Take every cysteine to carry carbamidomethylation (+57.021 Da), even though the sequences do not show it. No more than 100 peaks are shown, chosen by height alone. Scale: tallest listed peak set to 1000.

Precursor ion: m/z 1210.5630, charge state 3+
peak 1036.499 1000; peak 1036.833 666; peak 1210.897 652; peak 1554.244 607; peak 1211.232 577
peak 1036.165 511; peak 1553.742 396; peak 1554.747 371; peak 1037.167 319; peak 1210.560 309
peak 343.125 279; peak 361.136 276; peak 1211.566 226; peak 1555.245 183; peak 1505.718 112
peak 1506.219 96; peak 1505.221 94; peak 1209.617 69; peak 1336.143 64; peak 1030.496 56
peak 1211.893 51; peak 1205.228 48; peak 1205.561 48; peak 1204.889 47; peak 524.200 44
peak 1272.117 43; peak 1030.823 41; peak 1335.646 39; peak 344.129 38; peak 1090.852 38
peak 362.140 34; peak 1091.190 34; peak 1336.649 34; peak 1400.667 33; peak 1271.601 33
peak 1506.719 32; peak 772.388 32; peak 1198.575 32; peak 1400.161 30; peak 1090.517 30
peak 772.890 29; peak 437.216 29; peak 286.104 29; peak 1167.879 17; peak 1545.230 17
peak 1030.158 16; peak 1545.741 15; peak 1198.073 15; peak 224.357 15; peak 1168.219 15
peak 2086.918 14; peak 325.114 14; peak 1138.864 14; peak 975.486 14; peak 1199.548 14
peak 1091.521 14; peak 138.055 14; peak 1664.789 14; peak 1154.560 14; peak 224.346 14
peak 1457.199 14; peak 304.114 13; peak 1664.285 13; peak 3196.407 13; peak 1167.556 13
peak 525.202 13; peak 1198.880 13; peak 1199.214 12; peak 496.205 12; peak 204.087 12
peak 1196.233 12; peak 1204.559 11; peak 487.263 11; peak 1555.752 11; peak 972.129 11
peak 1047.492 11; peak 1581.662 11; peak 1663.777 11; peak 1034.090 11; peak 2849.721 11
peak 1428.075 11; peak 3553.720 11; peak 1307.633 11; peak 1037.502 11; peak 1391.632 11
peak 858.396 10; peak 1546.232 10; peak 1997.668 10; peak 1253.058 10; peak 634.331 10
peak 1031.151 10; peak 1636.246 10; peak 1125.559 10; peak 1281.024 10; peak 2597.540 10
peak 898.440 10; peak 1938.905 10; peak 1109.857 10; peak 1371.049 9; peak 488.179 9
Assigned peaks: {"487.263": "y4", "634.331": "y5 +F", "898.440": "y7 +YT", "1125.559": "y9 +VQ", "772.388": "y13++", "975.486": "y16++ +SRY", "1154.560": "y19++ +TEQ", "1198.073": "y20++ +S", "1271.601": "y21++ +F", "1335.646": "y23++ +GA", "1505.221": "y26++ +PNQ", "1553.742": "y27++ +P", "1663.777": "y29++ +GY", "304.114": "b3 +(ac)-SSS", "361.136": "b4 +G", "524.200": "b5 +Y", "2086.918": "b19", "1253.058": "b23++", "1545.230": "y27-NH3++", "286.104": "b3-H2O", "343.125": "b4-H2O", "496.205": "a5", "1204.559": "precursor-H2O+++", "1204.889": "precursor-NH3+++", "1210.560": "precursor+++", "437.216": "internal-PPNQ", "344.129": "b4-H2O isotope", "362.140": "b4 isotope", "525.202": "b5 isotope", "772.890": "y13++ isotope", "1198.575": "y20++ isotope", "1205.228": "precursor-NH3+++ isotope", "1205.561": "precursor-NH3+++ 2nd isotope", "1210.897": "precursor+++ isotope", "1211.232": "precursor+++ 2nd isotope", "1211.566": "precursor+++ 3rd isotope", "1336.143": "y23++ isotope", "1336.649": "y23++ 2nd isotope", "1505.718": "y26++ isotope", "1506.219": "y26++ 2nd isotope", "1506.719": "y26++ 3rd isotope", "1545.741": "y27-NH3++ isotope", "1546.232": "y27-NH3++ 2nd isotope", "1554.244": "y27++ isotope", "1554.747": "y27++ 2nd isotope", "1555.245": "y27++ 3rd isotope", "1664.285": "y29++ isotope", "1664.789": "y29++ 2nd isotope"}
What it could be:
- (ac)-SSSGYPPNQGAFSTEQSRYPPHSVQYTFPNTR	90%
Theoretical neutral mass: 3628.6607 Da; Explained intensity: 60%; Bonds covered: 14 of 31; Taxon: Homo sapiens; Precursor neutral mass: 3628.667 Da; Order not fixed by the main ion series: S1-S3, P7-Q9, G10-A11, T14-Q16, S17-Y19, P20-S23, V24-Q25, Y26-T27, P29-R32

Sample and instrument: Sample species: Homo sapiens. Sample details: material: cells; strain: 143B.TK- and its rho0 derivative (mixed); method: SILAC labelling, Q Exactive; silac mix: rho0 cells versus parental 143B.TK- cells. Proteolysis was carried out with trypsin. Which fragmentation method? HCD.